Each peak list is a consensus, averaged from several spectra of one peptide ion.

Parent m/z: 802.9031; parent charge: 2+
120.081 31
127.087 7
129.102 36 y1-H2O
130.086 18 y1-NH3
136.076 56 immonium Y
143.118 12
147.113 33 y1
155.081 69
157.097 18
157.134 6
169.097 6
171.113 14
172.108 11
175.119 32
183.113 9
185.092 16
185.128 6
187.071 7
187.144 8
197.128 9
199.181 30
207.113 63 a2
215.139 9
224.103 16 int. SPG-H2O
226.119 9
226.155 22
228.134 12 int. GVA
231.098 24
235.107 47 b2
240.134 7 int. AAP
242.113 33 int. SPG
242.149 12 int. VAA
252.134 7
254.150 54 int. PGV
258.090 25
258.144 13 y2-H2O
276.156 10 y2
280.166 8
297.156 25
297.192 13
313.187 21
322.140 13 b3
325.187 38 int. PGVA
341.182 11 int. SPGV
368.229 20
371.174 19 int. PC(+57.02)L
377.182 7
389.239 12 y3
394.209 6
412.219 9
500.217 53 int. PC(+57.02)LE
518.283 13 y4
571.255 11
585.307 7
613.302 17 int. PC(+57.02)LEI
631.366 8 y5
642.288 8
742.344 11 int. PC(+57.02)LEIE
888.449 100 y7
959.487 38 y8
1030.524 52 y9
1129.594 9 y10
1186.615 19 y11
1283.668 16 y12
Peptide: AYSPGVAAPC(+57.02)LEIEK
Certainty: firm
Mods: carbamidomethylation on C10; Chemical formula: C71H113N17O23S; Backbone bonds with an ion: 12 of 14

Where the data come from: Organism: Escherichia coli. Fragmentation mode: HCD.